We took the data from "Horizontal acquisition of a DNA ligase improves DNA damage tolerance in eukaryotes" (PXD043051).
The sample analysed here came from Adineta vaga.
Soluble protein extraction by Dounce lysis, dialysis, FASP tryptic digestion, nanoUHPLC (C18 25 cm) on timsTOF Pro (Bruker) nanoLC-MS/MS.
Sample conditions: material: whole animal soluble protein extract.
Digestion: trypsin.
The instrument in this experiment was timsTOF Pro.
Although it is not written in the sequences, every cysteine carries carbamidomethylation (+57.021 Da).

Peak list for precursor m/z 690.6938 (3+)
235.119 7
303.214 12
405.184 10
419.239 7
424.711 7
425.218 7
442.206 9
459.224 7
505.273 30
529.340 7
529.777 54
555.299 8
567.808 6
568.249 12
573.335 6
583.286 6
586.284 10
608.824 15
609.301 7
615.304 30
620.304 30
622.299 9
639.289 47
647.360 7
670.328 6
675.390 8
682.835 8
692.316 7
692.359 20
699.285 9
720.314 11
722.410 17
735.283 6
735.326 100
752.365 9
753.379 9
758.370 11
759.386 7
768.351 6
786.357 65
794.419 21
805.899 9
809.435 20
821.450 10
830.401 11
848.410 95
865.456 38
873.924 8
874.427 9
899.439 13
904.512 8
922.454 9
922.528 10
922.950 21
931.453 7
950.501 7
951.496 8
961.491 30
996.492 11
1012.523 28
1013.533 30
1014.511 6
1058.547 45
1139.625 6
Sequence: IIPHGEFAFPIIDDSDRK
Confidence: secure
Mods: none | Elemental formula: C95H144N24O28 | Calculated mass: 2069.0582 Da | Mass error: +0.7 ppm | Share of listed intensity explained: 59% | Bond coverage: 11 of 17 | Order taken from the database: H4-F7, S15-D16, R17-K18
What each peak is:
internal PH: 235.119
y2: 303.214
y7(2+): 424.711
y4: 505.273
y9(2+): 529.777
internal PHGEF: 568.249
y16(3+): 615.304
y5: 620.304
internal PHGEFA: 639.289
y6: 735.326
b7: 794.419
y7-H2O: 830.401
y7: 848.410
b8: 865.456
y15(2+): 873.924
y15(2+) M+1: 874.427
y16(2+): 922.454
y8: 961.491
b9: 1012.523
b9 M+1: 1013.533
y9: 1058.547